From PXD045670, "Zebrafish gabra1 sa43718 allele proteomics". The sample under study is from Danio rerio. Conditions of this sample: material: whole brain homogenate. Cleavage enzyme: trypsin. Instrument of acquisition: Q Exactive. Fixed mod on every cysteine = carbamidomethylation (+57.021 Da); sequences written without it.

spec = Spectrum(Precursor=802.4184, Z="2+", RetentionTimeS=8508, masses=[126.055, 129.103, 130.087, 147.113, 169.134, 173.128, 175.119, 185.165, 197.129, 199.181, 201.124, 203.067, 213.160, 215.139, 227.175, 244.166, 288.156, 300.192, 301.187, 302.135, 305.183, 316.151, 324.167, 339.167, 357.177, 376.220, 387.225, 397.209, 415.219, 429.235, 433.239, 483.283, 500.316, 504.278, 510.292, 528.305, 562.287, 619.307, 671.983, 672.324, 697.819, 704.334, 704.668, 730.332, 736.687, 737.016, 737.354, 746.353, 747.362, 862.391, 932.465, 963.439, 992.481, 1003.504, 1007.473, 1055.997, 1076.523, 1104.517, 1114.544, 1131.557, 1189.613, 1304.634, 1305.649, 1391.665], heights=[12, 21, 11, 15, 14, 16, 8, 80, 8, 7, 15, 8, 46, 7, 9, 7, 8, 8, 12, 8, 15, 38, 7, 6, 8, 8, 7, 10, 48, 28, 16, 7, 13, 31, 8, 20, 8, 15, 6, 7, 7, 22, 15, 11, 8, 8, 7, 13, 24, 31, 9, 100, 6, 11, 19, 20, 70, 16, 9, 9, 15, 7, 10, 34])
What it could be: {"LVSDIITDQDAGASAK": "90%"}
Modifications: none | Chemical formula: C67H114N18O27 | Calculated mass: 1602.8101 Da | Precursor error: +7.6 ppm | Explained intensity: 73% | Bond coverage: 13 of 15 | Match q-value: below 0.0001 | Source protein: Zinc finger RNA-binding protein (zfr, Q6PCR6) | Observed mass: 1602.822 Da | Order not fixed by the main ion series: L1-V2, S14-A15
Peaks accounted for:
147.113,y1 +K
305.183,y3 +SA
376.220,y4 +A
433.239,y5 +G
504.278,y6 +A
619.307,y7 +D
747.362,y8 +Q
862.391,y9 +D
963.439,y10 +T
1076.523,y11 +I
1189.613,y12 +I
1304.634,y13 +D
1391.665,y14 +S
213.160,b2 +LV
300.192,b3 +S
415.219,b4 +D
528.305,b5 +I
129.103,y1-18
130.087,y1-17
201.124,y2-17
288.156,y3-17
730.332,y8-17
737.354,y15-17^2+
397.209,b4-18
510.292,b5-18
185.165,a2
387.225,a4
197.129,IT-18 internal
199.181,II-28 internal
203.067,SD internal
215.139,IT internal
227.175,II internal
302.135,VSD internal
316.151,SDI internal
429.235,SDII internal
1305.649,y13 iso1